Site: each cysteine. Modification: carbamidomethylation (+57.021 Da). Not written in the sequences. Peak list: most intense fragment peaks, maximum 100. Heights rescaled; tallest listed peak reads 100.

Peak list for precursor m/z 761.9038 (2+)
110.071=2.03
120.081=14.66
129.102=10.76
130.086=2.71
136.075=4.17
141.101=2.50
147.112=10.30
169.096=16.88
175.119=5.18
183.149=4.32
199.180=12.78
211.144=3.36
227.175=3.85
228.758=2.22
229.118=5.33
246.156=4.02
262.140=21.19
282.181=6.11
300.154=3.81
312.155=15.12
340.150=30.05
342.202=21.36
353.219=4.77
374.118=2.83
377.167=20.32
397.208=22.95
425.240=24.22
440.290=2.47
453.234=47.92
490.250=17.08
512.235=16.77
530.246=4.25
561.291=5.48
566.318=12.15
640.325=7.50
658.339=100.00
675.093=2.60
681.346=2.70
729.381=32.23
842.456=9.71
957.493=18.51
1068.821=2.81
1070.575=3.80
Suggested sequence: (pyro)-QDILLDLAPALDDK - 99%
Calculated monoisotopic mass: 1521.7926 Da
Precursor mass error: +0.3 ppm
Explained intensity: 90%
Bonds covered: 11 of 13
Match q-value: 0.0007
Precursor neutral mass: 1521.793 Da
Assignments:
  658.34 y6
  453.23 b4
  729.38 y7
  340.15 b3
  425.24 a4
  397.21 int(DLAP)
  342.20 int(DIL)
  262.14 y2
  377.17 y3
  957.49 y9
  490.25 y4
  169.10 int(AP)
  512.24 int(PALDD)
  312.16 a3
  199.18 int(IL-CO)
  566.32 b5
  129.10 y1-H2O
  147.11 y1
  842.46 y8
  640.33 y6-H2O
  282.18 int(LAP)
  561.29 y5
  229.12 int(DI)
  353.22 int(LAPA)
  227.18 int(IL)
  300.15 int(DLA)
  1070.58 y10
  130.09 y1-NH3
  681.35 b6
  141.10 int(AP-CO)

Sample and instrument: Organisms in this study: Spodoptera frugiperda and Trichoplusia ni. Conditions of this sample: strain: Sf21; material: cells; extract: tryptic peptides, high pH reversed-phase prefractionated; method: MaxQuant Andromeda peak list, HCD FTMS. Digest: trypsin. These are deconvoluted peaks, so an ion of higher charge, the precursor included, can appear at its 1+ m/z.